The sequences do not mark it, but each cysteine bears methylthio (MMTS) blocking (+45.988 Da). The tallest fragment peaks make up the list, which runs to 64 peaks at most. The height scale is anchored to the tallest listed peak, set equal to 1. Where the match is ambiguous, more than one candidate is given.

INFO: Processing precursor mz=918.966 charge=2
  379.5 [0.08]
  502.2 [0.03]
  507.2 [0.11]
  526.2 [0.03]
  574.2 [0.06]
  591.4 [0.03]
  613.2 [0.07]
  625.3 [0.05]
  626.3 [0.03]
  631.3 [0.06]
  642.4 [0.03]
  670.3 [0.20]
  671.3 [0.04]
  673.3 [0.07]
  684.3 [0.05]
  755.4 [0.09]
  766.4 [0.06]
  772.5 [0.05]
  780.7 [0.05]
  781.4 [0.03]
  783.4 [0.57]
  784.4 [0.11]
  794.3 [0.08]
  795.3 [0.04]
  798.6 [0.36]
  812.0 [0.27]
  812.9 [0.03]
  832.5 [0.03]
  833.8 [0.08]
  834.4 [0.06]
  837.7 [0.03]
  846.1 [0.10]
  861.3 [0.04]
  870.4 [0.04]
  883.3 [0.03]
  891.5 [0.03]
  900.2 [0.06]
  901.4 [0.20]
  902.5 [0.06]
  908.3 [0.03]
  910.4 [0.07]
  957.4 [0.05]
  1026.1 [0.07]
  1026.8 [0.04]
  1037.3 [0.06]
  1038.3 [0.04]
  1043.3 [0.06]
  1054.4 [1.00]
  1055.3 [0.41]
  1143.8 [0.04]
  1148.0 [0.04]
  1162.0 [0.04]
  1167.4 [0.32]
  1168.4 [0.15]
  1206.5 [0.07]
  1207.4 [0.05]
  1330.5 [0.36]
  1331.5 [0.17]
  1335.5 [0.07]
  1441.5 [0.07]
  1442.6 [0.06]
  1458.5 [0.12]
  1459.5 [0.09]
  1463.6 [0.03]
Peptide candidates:
- AVAHQYLPYYEQNLK (99%)
Mods: none
Elemental formula: C86H125N21O24
Intensity explained: 72%
Bonds covered: 13 of 14
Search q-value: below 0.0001
Precursor neutral mass: 1835.917 Da
Stretches of unproven order: N13-L14
Annotation:
- 502.2: y4
- 507.2: b5
- 613.2: y5-H2O
- 631.3: y5
- 642.4: a6
- 670.3: b6
- 671.3: b6 iso1
- 755.4: a7
- 766.4: b7-NH3
- 783.4: b7
- 784.4: b7 iso1
- 794.3: y6
- 795.3: y6 iso1
- 798.6: y12(2+)
- 833.8: y13(2+)
- 846.1: b14(2+)
- 883.3: y14(2+)
- 957.4: y7
- 1043.3: b9
- 1054.4: y8
- 1055.3: y8 iso1
- 1167.4: y9
- 1168.4: y9 iso1
- 1206.5: b10
- 1207.4: b10 iso1
- 1330.5: y10
- 1331.5: y10 iso1
- 1335.5: b11
- 1458.5: y11
- 1459.5: y11 iso1
- 1463.6: b12

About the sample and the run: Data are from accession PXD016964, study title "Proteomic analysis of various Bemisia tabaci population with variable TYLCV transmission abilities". The sample is from Bemisia tabaci. Sample conditions: material: whole adult insects; medium: cotton seedlings. Proteolysis was carried out with trypsin. Mass spectrometer: LTQ Orbitrap Velos. Fragments were measured at unit resolution, so match them within 0.5 m/z.